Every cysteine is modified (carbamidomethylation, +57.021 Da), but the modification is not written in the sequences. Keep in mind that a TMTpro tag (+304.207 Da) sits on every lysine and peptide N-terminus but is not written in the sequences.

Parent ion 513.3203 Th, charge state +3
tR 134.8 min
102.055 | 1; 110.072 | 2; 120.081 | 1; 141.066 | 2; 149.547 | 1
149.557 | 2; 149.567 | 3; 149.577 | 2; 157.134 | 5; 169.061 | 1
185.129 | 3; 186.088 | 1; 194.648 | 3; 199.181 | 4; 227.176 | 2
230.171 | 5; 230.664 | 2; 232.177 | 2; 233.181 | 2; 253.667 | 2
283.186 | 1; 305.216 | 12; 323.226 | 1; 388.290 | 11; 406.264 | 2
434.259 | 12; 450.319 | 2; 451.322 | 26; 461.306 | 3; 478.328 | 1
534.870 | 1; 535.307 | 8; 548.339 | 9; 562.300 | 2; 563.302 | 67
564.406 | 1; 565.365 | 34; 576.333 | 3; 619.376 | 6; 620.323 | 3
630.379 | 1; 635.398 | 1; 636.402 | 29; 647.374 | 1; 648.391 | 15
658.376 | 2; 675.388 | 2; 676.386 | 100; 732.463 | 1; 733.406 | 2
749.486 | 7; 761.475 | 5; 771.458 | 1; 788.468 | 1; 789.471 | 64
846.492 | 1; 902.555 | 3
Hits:
#1 EEILLANK (confidence 0.99)
Modifications: only the fixed ones | Intensity explained: 86% | Cleavages seen: 7 of 7 | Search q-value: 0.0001 | Protein match: Delta-1-pyrroline-5-carboxylate synthase (Aldh18a1, Q9Z110) | Location: 401-408 | Precursor neutral mass: 1536.939 Da
Annotated peaks: 102.055 -> imm(E); 157.134 -> int. LA-CO; 185.129 -> int. LA; 186.088 -> int. AN; 199.181 -> int. IL-CO; 227.176 -> int. IL; 283.186 -> y2++; 305.216 -> tag ion; 406.264 -> a1; 434.259 -> b1; 451.322 -> y1; 535.307 -> a2; 548.339 -> y2-NH3; 563.302 -> b2; 565.365 -> y2; 619.376 -> y3-NH3; 636.402 -> y3; 648.391 -> a3; 658.376 -> b3-H2O; 676.386 -> b3; 732.463 -> y4-NH3; 749.486 -> y4; 761.475 -> a4; 771.458 -> b4-H2O; 789.471 -> b4; 902.555 -> b5

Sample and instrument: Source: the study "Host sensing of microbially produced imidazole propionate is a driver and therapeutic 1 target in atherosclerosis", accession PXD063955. Derived from Mus musculus. Peptides were generated by digestion with trypsin. The spectra come from Orbitrap Fusion, and fragmentation was by HCD.